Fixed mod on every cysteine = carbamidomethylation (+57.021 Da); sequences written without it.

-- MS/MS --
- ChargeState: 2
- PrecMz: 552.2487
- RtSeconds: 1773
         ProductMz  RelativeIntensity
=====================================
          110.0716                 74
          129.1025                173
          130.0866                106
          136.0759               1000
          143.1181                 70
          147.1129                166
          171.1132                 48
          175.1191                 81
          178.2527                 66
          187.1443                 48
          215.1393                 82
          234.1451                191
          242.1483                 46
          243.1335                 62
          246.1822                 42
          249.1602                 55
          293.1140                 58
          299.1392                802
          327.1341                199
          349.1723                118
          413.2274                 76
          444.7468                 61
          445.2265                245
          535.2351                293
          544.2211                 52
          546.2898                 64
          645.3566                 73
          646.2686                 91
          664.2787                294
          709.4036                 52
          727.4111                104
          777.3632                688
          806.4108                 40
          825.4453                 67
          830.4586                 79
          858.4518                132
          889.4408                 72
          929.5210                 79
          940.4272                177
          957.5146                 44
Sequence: YYLEGEDSK - 0.99
Theoretical neutral mass: 1102.4819 Da
Precursor mass error: +0.9 ppm
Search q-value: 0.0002
Observed mass: 1102.483 Da
Residues whose order the peaks leave open: G5-E6
Fragment ions: immonium Y at 136.08 | a2 at 299.14 | y7 at 777.36 | y6 at 664.28 | y5 at 535.24 | b2 at 327.13 | y2 at 234.15 | y8 at 940.43 | y1-18 at 129.10 | y1 at 147.11 | y3 at 349.17 | y1-17 at 130.09 | y6-18 at 646.27 | int LE-28 at 215.14 | int LE at 243.13

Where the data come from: Sampled organism(s): Moorella thermoacetica ATCC 39073. The sample: strain: ATCC 39073. Cleavage enzyme: trypsin. Which instrument and fragmentation? Orbitrap Fusion Lumos and HCD.